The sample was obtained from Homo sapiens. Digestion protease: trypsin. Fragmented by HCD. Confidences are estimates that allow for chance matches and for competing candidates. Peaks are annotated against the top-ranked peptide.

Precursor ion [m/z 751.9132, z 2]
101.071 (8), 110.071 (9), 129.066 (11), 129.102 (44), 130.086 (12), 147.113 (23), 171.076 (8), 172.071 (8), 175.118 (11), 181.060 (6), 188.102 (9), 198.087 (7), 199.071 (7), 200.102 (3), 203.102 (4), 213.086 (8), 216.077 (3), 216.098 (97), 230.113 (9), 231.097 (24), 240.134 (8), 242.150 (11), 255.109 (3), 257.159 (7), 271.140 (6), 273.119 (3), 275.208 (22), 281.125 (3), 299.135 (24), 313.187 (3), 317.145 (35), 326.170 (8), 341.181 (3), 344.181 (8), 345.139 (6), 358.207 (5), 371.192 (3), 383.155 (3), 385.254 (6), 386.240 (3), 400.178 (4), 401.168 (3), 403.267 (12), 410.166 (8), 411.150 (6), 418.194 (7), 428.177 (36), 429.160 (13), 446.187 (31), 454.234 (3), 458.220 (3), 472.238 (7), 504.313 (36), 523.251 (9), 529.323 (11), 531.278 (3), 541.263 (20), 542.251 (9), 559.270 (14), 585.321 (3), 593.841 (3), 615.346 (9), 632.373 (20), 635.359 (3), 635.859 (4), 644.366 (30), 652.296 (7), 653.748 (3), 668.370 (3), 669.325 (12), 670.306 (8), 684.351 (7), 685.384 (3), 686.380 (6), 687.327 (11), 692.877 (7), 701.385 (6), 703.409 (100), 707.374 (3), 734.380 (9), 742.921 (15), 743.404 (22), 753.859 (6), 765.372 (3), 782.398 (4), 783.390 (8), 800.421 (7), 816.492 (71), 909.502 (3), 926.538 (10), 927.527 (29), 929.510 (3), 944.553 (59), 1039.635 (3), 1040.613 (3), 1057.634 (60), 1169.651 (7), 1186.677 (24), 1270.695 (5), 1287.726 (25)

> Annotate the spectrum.
immonium Q 101.071, y1-H2O 129.102, y1-NH3 130.086, y1 147.113, a2 188.102, b2-H2O 198.087, b2-NH3 199.071, AQ internal 200.102, TE-CO internal 203.102, TE-H2O internal 213.086, b2 216.098, QT internal 230.113, TE internal 231.097, LQ internal 242.150, QK internal 257.159, y2 275.208, b3-H2O 299.135, QIA internal 313.187, b3 317.145, TEL-H2O internal 326.170, TEL internal 344.181, NTE internal 345.139, TQK internal 358.207, ELQ internal 371.192, y3-H2O 385.254, y3-NH3 386.240, y3 403.267, a4 418.194, b4-H2O 428.177, b4-NH3 429.160, b4 446.187, NTEL internal 458.220, TELQ internal 472.238, y4 504.313, y9^2 529.323, a5 531.278, b5-H2O 541.263, b5-NH3 542.251, b5 559.270, y10^2 593.841, y5-NH3 615.346, y5 632.373, y11-H2O^2 635.359, y11-NH3^2 635.859, y11^2 644.366, b6-H2O 669.325, b6-NH3 670.306, y6-NH3 686.380, b6 687.327, y12-NH3^2 692.877, y12^2 701.385, y6 703.409, p-NH3^2 743.404, b7-H2O 782.398, b7-NH3 783.390, b7 800.421, y7 816.492, y8-H2O 926.538, y8-NH3 927.527, y8 944.553, y9-NH3 1040.613, y9 1057.634, y10-NH3 1169.651, y10 1186.677, y11-NH3 1270.695, y11 1287.726

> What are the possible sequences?
- TNTELQIAQTQKK (99%)

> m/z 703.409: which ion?
The ion y6 gives the peak at m/z 703.409; it corresponds to the last 6 residues (AQTQKK), charge 1+.